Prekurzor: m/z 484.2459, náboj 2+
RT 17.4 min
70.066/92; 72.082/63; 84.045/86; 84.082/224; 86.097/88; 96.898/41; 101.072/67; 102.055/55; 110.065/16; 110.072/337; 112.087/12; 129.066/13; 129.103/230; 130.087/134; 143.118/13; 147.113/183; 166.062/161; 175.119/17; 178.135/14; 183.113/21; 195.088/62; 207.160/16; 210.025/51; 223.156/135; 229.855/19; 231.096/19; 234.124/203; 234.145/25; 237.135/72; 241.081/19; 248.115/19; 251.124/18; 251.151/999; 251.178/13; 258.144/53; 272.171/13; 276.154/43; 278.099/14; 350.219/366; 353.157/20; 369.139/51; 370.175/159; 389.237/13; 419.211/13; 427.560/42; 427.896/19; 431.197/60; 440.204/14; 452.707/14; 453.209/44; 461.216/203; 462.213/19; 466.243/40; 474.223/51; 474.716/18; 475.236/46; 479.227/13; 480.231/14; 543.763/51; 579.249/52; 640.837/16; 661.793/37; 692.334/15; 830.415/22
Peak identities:
mz,ion
147.113,y1 +K
276.154,y2 +Q[Deamidated]
389.237,y3 +L
830.415,y8
195.088,b2 +HG
353.157,b4 +AS
579.249,b6 +PE
692.334,b7 +L
129.103,y1-H2O
130.087,y1-NH3
258.144,y2-H2O
248.115,b3-H2O
475.236,parent-H2O^2
70.066,P immonium
84.045,E-H2O immonium
84.082,K-NH3 immonium
86.097,L/I immonium
102.055,E immonium
110.072,H immonium
Possible sequences:
1) HGASPELQ[Deamidated]K (confidence 0.85)
Elemental formula: C41H66N12O15 | Calculated monoisotopic mass: 966.4771 Da | Precursor error: +0.2 ppm | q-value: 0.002 | Measured neutral mass: 966.477 Da

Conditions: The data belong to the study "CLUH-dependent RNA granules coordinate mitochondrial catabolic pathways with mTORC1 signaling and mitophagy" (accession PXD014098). Taxon: Mus musculus. Experimental condition: material: primary hepatocytes; genotype: liver-specific Cluh knockout. Protein cleavage by trypsin. Acquisition details: instrument Q Exactive, fragmentation HCD.